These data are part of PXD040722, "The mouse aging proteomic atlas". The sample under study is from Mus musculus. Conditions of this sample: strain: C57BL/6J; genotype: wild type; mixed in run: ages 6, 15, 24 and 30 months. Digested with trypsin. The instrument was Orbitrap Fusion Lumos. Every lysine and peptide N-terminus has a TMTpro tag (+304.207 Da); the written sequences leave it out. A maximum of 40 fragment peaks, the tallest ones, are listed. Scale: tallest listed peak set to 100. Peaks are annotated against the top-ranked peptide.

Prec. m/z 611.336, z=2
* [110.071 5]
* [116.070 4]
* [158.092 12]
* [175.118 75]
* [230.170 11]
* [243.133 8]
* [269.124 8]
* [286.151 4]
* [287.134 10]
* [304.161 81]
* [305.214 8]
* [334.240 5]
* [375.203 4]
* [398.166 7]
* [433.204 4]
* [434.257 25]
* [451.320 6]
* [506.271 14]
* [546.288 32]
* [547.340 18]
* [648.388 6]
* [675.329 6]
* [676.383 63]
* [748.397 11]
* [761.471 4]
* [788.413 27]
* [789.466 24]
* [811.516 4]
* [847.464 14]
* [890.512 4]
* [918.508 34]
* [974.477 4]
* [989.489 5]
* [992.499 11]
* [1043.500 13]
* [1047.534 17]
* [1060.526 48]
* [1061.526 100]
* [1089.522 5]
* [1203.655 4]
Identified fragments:
175.118 → y(1)
304.161 → y(2)
433.204 → y(3)
546.288 → y(4)
675.329 → y(5)
788.413 → y(6)
434.257 → b(1)
547.340 → b(2)
676.383 → b(3)
789.466 → b(4)
918.508 → b(5)
158.092 → y(1)-NH3
286.151 → y(2)-H2O
287.134 → y(2)-NH3
648.388 → a(3)
761.471 → a(4)
890.512 → a(5)
243.133 → internal LE
305.214 → tag ion
Peptide: ELEIEER - confident, 99%
PTMs: only the fixed ones | Formula: C46[13C]7H89N11[15N]2O19 | Calculated mass: 1220.6573 Da | Matched intensity: 60% | Backbone bonds with an ion: 6 of 6 | Protein: Eukaryotic translation initiation factor 3 subunit A (Eif3a, P23116) | Species: Mus musculus | Observed mass: 1220.657 Da